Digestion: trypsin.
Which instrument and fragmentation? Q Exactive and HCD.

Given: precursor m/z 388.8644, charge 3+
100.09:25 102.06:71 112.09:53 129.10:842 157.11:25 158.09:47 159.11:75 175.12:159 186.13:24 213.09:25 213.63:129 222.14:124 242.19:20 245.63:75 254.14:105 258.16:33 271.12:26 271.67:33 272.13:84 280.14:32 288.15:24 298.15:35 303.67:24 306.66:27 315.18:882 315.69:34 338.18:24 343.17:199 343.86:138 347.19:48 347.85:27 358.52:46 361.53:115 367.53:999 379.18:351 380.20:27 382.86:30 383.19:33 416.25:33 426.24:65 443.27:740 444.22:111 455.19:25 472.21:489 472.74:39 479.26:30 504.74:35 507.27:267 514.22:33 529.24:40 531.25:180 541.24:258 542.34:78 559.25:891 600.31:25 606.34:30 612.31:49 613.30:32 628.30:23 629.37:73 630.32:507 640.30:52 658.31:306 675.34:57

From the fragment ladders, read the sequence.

The neutral mass calculated from the precursor m/z 388.8644 and charge 3+ is 1163.571 Da.

y ions read from the C-terminal end; the starting point is water plus a proton (19.018):
y1 175.12: +156.10 = R
y3 379.18: +204.06 = a gap that could be G + M(+15.99)
y4 507.27: +128.09 = K
y5 606.34: +99.07 = V
MH+ - last y ion: 558.24 = unidentified residues

b ladder from the N-terminus, baseline proton = 1.007:
b2 272.13: +271.12 = a gap that could be D + R
b3 343.17: +71.04 = A
b4 472.21: +129.04 = E
b5 559.25: +87.04 = S
b6 658.31: +99.06 = V

These singly charged ions give only part of the sequence: {271.12}AESVK{204.06}R.

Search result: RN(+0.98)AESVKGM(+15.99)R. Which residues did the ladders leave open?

The gap of 271.12 is RN(+0.98), calculated 271.128.
The gap of 204.06 is GM(+15.99), calculated 204.057.
Calculated mass 1163.572 Da; observed 1163.571 Da.

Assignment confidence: high
Identified fragments:
- immonium E, 102.06
- immonium R-17, 112.09
- y1-18, 157.11
- y1-17, 158.09
- y1, 175.12
- y4-64^2, 222.14
- y4-17^2, 245.63
- y4^2, 254.14
- y2-64, 258.16
- b5-18^2, 271.12
- y5-64^2, 271.67
- b2, 272.13
- y5^2, 303.67
- a3, 315.18
- y6-18^2, 338.18
- b3, 343.17
- y6^2, 347.19
- parent-64^3, 367.53
- y3, 379.18
- parent-18^3, 382.86
- parent-17^3, 383.19
- y4-64, 443.27
- a4, 444.22
- b4-17, 455.19
- b4, 472.21
- y9-64^2, 472.74
- y9^2, 504.74
- y4, 507.27
- a5, 531.25
- b5-18, 541.24
- y5-64, 542.34
- b5, 559.25
- y5, 606.34
- y6-64, 629.37
- a6, 630.32
- b6-18, 640.30
- b6, 658.31